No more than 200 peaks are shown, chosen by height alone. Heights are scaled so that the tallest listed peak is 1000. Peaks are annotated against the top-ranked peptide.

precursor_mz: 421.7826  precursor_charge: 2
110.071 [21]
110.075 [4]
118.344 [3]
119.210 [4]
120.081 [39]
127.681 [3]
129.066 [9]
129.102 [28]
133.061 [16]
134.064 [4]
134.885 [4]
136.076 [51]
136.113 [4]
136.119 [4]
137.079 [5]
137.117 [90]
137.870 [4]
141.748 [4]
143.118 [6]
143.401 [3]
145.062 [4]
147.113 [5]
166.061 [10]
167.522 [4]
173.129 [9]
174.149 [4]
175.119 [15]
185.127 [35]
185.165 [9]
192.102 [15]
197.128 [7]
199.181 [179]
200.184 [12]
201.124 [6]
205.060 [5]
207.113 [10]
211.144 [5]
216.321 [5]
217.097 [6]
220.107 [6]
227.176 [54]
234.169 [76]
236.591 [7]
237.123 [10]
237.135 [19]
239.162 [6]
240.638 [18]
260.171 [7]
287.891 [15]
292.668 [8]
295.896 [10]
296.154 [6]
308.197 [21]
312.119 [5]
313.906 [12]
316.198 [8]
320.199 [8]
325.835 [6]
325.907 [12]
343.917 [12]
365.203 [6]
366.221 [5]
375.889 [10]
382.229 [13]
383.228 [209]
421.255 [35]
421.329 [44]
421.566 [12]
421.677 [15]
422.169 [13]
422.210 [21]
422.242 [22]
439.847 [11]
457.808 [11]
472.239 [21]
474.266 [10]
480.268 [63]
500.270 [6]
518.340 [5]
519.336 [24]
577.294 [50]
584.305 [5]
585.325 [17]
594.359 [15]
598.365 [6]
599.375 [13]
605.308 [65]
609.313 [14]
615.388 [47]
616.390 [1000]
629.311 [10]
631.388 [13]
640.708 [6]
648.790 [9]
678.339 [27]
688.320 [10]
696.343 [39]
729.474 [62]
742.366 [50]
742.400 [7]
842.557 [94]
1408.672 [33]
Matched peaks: 185.127 [y1]; 199.181 [a2]; 200.184 [a2 M+1]; 211.144 [LP internal]; 227.176 [b2]; 234.169 [PK[+8.0142] internal]; 260.171 [y4(2+)]; 383.228 [y3]; 519.336 [y4]; 616.390 [y5]; 729.474 [y6]; 842.557 [prec]
Peptide candidates: {"ILPK[+8.0142]PTR[+10.0083]": "almost certain, 99%"}
Mods: a heavy SILAC label on K4 and a heavy SILAC label on R7
Chemical formula: C26[13C]12H69N5[15N]6O9
Intensity explained: 56%
Bond coverage: 5 of 6
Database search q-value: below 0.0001
Precursor neutral mass: 841.551 Da
Residues whose order the peaks leave open: P5-T6

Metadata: Source species: Homo sapiens. The protein sample was treated with trypsin for digestion. Recorded on Orbitrap Fusion Lumos. Charge deconvolution was applied to those fragments whose charge was readable.